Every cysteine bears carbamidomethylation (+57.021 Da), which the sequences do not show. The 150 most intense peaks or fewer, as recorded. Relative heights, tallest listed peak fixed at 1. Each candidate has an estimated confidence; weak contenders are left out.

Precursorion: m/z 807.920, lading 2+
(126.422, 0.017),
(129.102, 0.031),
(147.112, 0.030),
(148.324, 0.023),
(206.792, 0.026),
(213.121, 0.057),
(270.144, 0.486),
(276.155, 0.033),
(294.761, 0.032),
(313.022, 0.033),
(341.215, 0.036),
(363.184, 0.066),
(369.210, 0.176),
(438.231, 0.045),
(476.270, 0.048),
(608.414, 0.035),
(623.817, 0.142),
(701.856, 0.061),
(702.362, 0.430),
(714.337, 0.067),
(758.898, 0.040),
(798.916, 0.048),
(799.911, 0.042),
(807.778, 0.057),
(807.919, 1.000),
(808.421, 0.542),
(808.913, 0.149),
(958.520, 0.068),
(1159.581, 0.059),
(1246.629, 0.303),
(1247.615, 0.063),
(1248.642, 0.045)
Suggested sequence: [Acetyl]-GIGVSSNGAKPELSEK (99%)
Cleavages seen: 11 of 15
Protein's organism: Homo sapiens
Measured neutral mass: 1613.825 Da
Ions assigned:
129.102  y1-H2O
147.112  y1
213.121  b2
270.144  b3
276.155  y2
341.215  a4
363.184  y3
369.210  b4
438.231  b5-H2O
476.270  y4
623.817  y12++
701.856  y14++
702.362  y6
714.337  b8
798.916  parent-H2O++
807.919  parent++
808.421  parent++ M+1
958.520  y9
1159.581  y11
1246.629  y12

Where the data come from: Sampled organism(s): Homo sapiens. Digested with trypsin. Fragmentation type: HCD.